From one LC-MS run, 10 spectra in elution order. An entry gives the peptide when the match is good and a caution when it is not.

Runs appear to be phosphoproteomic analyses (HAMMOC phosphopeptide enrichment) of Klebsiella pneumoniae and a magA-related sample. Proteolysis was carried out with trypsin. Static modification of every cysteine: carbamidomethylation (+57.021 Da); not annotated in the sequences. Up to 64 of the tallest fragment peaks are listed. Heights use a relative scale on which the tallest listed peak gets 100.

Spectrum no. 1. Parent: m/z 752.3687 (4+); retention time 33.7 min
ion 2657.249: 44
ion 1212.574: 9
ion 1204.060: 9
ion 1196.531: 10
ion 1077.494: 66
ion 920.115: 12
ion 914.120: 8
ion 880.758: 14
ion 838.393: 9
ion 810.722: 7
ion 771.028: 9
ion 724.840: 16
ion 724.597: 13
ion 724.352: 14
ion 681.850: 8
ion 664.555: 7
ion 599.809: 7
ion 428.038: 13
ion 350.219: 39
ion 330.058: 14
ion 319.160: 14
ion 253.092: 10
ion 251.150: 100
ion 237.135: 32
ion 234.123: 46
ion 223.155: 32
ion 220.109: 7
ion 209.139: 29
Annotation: nothing assigned
Best match: unassigned
Precursor neutral mass: 3005.446 Da

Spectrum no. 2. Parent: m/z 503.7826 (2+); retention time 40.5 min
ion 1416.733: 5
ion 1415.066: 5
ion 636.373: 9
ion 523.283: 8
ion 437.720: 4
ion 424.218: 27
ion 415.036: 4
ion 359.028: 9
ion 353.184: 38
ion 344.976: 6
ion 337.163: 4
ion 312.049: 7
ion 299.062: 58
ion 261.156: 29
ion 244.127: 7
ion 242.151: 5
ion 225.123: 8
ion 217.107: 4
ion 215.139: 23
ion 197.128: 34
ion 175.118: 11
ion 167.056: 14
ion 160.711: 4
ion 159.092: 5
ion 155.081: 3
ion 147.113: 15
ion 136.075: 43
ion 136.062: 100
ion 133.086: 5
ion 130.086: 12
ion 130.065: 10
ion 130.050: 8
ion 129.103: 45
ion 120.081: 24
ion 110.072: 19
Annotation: 147.113 y1+; 261.156 y2+; 424.218 y3+; 523.283 y4+; 636.373 y5+; 129.103 y1-H2O+; 130.086 y1-NH3+; 244.127 y2-NH3+; 225.123 b2-H2O+; 353.184 b3-H2O+; 215.139 a2+; 136.075 immonium Y
Best match: ELQLVYNK (good)
Formula: C46H75N11O14
Calculated monoisotopic mass: 1005.5495 Da
Share of listed intensity explained: 43%
Precursor neutral mass: 1005.551 Da

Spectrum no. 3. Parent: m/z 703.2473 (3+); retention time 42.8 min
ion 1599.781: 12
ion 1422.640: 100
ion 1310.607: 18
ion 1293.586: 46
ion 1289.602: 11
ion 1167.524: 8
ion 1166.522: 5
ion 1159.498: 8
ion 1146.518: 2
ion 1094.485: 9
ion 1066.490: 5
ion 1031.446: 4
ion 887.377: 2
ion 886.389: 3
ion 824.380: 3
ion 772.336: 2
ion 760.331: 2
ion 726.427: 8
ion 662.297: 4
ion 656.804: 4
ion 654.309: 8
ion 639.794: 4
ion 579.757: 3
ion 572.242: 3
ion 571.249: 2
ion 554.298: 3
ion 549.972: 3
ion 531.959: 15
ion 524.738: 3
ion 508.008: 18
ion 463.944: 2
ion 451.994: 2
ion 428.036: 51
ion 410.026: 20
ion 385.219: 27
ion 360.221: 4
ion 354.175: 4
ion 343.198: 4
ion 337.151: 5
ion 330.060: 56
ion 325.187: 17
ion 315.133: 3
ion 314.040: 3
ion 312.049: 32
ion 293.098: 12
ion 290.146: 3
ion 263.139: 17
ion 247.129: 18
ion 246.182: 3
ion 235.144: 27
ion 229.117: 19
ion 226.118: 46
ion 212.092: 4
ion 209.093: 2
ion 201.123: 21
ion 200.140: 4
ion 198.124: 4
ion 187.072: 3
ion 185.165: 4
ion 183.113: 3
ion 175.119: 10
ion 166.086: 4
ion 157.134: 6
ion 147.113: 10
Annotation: nothing assigned
Best match: unidentified
Precursor neutral mass: 2106.720 Da

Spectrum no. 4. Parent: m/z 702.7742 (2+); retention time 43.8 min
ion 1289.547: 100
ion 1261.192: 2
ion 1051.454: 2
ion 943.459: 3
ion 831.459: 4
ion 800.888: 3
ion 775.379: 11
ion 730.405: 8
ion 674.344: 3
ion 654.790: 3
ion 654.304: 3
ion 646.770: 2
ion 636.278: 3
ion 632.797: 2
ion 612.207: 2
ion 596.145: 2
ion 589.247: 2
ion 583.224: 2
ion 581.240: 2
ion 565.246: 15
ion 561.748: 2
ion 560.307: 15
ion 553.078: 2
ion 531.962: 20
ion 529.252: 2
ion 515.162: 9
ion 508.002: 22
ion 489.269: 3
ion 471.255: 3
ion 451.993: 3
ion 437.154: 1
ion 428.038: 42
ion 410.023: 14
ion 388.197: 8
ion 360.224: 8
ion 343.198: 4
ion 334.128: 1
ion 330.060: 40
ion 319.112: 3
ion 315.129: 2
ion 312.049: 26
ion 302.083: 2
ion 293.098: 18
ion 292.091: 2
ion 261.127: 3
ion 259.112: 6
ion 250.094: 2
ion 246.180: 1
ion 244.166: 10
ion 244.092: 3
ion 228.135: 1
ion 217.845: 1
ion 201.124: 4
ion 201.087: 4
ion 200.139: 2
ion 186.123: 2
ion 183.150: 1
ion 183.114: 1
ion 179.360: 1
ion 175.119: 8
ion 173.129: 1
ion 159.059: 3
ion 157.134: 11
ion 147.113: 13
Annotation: nothing assigned
Best match: no peptide assigned
Precursor neutral mass: 1403.534 Da

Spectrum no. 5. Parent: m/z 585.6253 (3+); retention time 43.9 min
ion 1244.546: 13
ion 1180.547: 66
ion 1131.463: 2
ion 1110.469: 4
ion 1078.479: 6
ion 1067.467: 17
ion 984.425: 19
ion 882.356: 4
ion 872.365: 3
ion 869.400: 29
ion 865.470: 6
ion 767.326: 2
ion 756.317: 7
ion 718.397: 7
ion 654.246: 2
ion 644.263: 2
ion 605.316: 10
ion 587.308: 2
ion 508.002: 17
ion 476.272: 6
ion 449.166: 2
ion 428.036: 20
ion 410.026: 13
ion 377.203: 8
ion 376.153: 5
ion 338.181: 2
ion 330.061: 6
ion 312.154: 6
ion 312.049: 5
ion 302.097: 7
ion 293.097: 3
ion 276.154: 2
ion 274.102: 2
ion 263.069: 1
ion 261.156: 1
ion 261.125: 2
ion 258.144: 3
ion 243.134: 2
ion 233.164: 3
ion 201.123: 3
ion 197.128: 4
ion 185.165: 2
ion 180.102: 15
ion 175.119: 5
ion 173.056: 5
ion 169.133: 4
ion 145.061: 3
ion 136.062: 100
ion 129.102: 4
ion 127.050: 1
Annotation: nothing assigned
Best match: unassigned
Precursor neutral mass: 1753.854 Da

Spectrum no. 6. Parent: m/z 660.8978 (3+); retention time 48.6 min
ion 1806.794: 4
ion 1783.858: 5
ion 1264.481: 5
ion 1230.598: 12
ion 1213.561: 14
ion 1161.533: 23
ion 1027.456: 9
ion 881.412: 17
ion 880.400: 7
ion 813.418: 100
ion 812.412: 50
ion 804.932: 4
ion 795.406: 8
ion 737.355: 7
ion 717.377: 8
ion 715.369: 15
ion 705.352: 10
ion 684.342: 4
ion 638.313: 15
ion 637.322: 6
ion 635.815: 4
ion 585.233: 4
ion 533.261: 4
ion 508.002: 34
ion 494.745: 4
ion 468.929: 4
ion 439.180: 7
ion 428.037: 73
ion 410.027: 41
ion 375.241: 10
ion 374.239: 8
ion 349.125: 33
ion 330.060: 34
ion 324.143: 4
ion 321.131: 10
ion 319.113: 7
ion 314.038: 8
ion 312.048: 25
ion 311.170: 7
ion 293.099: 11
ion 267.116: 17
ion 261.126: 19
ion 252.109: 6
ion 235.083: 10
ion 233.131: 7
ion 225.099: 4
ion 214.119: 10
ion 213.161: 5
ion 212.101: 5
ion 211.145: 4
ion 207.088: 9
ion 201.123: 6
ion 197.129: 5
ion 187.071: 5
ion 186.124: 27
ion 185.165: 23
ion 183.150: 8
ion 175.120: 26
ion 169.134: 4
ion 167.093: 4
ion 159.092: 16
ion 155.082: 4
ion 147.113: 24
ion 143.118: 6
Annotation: nothing assigned
Best match: unassigned
Precursor neutral mass: 1979.672 Da

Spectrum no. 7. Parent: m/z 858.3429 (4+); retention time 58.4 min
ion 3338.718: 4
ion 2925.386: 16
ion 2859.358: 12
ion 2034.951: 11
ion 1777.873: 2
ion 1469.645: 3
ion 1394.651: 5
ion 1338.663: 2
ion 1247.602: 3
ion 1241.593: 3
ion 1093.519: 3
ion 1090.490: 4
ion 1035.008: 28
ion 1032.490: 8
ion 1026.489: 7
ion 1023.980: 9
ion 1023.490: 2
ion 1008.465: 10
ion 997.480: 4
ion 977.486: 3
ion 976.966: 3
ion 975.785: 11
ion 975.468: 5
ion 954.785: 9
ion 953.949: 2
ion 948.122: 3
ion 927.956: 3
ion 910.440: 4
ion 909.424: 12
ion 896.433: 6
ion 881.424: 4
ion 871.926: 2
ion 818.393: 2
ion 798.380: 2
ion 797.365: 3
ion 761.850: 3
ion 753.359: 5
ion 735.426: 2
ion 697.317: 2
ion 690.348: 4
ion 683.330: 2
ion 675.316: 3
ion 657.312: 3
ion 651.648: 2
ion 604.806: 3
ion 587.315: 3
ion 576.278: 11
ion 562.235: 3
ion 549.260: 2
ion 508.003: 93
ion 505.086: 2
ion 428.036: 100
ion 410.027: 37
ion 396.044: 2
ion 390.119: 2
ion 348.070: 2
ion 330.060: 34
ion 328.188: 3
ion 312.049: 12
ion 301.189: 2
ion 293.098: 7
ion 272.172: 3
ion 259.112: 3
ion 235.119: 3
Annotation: nothing assigned
Best match: none found
Precursor neutral mass: 3429.342 Da

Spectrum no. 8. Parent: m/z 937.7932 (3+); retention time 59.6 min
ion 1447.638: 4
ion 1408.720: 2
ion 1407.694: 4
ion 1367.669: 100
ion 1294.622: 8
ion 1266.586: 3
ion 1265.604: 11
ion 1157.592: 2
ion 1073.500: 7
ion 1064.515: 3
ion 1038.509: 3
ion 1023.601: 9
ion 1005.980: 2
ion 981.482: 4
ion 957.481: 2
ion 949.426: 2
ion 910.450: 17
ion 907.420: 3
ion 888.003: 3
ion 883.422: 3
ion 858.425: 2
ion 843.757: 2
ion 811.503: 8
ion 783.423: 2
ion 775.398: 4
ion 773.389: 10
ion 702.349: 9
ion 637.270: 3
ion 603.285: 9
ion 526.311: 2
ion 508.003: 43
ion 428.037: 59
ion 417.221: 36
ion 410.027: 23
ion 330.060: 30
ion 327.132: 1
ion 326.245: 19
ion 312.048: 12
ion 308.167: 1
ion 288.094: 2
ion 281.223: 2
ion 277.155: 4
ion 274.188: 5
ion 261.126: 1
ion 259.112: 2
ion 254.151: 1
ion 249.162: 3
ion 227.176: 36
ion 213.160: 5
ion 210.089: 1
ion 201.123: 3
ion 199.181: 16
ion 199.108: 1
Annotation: 417.221 y4+; 603.285 y6+; 702.349 y7+; 773.389 y8+; 910.450 y9+; 981.482 y10+; 227.176 b2+; 326.245 b3+; 199.181 a2+
Best match: ILVLYYSM(ox)YGHIETMAHAVADGANR (tentative); else ILVLYYSMYGHIETM(ox)AHAVADGANR (tentative)
Precursor neutral mass: 2810.358 Da

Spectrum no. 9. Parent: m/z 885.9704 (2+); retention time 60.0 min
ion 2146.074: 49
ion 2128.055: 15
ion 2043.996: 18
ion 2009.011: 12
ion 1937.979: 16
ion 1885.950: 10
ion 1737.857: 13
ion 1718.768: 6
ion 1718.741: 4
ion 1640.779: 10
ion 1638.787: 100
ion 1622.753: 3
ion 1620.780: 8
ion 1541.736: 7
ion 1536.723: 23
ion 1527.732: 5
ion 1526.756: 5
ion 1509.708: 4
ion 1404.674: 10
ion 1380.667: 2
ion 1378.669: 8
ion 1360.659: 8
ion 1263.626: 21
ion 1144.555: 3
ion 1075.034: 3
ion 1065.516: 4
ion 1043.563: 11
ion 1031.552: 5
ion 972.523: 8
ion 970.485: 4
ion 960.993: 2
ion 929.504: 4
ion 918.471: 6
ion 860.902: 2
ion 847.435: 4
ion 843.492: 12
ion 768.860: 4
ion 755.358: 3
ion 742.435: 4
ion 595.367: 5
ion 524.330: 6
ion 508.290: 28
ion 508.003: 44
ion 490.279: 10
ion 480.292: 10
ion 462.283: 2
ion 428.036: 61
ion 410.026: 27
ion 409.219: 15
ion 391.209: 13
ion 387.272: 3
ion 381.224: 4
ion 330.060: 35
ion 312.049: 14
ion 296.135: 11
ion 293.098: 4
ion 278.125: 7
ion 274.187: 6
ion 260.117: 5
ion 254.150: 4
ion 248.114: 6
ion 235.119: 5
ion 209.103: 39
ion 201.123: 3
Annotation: nothing assigned
Best match: no peptide assigned
Precursor neutral mass: 1769.926 Da

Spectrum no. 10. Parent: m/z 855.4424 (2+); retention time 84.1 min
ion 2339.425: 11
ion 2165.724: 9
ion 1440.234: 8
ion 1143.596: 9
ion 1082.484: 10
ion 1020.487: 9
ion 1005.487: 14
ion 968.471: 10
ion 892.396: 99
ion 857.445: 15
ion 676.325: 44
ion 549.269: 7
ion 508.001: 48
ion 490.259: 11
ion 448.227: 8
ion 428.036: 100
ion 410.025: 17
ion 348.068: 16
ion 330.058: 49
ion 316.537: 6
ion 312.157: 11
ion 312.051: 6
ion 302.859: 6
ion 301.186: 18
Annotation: nothing assigned
Best match: unidentified
Precursor neutral mass: 1708.870 Da